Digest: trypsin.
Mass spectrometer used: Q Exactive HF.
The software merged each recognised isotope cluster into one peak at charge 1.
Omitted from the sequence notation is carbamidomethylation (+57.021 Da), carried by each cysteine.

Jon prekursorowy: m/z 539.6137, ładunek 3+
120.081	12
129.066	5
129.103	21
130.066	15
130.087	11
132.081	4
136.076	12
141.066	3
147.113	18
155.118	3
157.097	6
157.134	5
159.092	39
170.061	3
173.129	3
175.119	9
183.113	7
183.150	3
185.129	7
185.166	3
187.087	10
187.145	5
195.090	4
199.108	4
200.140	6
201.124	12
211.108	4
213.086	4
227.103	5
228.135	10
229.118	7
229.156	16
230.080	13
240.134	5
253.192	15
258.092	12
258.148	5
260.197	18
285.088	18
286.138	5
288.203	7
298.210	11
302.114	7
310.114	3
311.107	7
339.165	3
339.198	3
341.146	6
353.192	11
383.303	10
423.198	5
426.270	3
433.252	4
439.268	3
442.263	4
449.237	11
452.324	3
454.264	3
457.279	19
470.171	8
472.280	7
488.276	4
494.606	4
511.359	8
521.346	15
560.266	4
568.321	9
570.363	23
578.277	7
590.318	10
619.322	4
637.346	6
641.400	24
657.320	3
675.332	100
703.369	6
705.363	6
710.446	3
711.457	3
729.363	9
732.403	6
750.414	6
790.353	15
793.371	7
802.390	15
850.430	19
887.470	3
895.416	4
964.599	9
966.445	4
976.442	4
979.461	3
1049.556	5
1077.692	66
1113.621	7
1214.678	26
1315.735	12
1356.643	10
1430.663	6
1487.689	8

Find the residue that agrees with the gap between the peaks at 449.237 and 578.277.
The spacing of 129.040 matches glutamate (E), whose residue mass is 129.043.

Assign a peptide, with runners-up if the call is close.
KAVSAIAWDPENSTK
Certainty: very strong, 99%
Other candidates: -

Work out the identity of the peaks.
y1-H2O at 129.103, y1-NH3 at 130.087, y1 at 147.113, b2-NH3 at 183.113, b2 at 200.140, int(PEN) at 341.146, b5-H2O at 439.268, y4 at 449.237, b5 at 457.279, y5-H2O at 560.266, b6 at 570.363, y5 at 578.277, b7 at 641.400, y6-H2O at 657.320, y6 at 675.332, y7 at 790.353, y8 at 976.442

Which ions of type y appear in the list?
y1, y4, y5, y6, y7 and y8.

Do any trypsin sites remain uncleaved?
1 missed: after K1.

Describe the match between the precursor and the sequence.
The theoretical value, m/z 539.6141, yields a relative error of -0.8 ppm.